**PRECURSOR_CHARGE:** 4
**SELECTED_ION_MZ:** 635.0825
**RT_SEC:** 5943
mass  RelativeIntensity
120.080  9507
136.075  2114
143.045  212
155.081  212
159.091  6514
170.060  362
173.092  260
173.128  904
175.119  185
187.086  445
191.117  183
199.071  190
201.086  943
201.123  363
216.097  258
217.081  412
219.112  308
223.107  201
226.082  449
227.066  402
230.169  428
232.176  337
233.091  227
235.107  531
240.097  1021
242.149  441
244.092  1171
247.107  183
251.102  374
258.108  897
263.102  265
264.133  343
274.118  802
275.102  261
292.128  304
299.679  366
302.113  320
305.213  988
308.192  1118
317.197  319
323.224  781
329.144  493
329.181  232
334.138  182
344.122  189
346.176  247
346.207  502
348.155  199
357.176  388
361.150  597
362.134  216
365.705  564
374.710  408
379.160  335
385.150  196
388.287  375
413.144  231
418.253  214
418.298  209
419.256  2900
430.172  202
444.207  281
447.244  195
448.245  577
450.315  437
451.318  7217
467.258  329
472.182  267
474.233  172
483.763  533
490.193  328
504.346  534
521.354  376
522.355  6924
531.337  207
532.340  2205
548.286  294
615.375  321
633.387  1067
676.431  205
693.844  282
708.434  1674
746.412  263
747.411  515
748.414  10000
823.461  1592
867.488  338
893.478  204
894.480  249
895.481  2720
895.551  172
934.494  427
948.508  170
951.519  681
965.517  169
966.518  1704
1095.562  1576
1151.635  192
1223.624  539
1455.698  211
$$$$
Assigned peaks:
| m/z | ion |
|---|---|
| 120.080 | immonium F |
| 136.075 | immonium Y |
| 159.091 | immonium W |
| 173.092 | AE-CO internal |
| 173.128 | SI-CO internal |
| 191.117 | FA-CO internal |
| 199.071 | TD-H2O internal |
| 201.086 | AE internal |
| 201.123 | SI internal |
| 216.097 | QD-CO internal |
| 217.081 | TD internal |
| 219.112 | FA internal |
| 223.107 | YS-CO internal |
| 233.091 | YS-H2O internal |
| 235.107 | DF-CO internal |
| 240.097 | EQ-H2O internal |
| 242.149 | IQ internal |
| 244.092 | QD internal |
| 251.102 | YS internal |
| 258.108 | EQ internal |
| 263.102 | DF internal |
| 264.133 | QY-CO internal |
| 274.118 | DW-CO internal |
| 292.128 | QY internal |
| 302.113 | DW internal |
| 305.213 | cleaved tag |
| 329.144 | AEQ internal |
| 329.181 | SIQ internal |
| 334.138 | DFA internal |
| 346.207 | y3-NH3 2+ |
| 348.155 | FAE internal |
| 357.176 | IQD internal |
| 361.150 | QYS-H2O internal |
| 379.160 | QYS internal |
| 419.256 | b1 |
| 430.172 | QDW internal |
| 444.207 | SIQD internal |
| 451.318 | y1 |
| 467.258 | y5-H2O 2+ |
| 504.346 | a2 |
| 522.355 | y2 |
| 532.340 | b2 |
| 615.375 | b3-H2O |
| 633.387 | b3 |
| 708.434 | y3 |
| 748.414 | b4 |
| 823.461 | y4 |
| 867.488 | a5 |
| 895.481 | b5 |
| 934.494 | y5-NH3 |
| 948.508 | b6-H2O |
| 951.519 | y5 |
| 966.518 | b6 |
| 1095.562 | b7 |
| 1151.635 | y7 |
| 1223.624 | b8 |
| 1455.698 | b10-H2O |
Call: (+304.21)-NLTDFAEQYSIQDWAK(+304.21)
Match confidence: confident, 99%
Chemical formula: C103[13C]14H175N23[15N]4O35
Precursor mass error: -3.4 ppm
Intensity explained: 84%
Cleavages seen: 14 of 15
Neutral mass: 2536.301 Da
Order not fixed by the main ion series: S10-I11

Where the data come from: The sample under study is from Homo sapiens. Proteins were cut into peptides with trypsin. The instrument was Orbitrap Exploris 480, and the fragmentation method was HCD.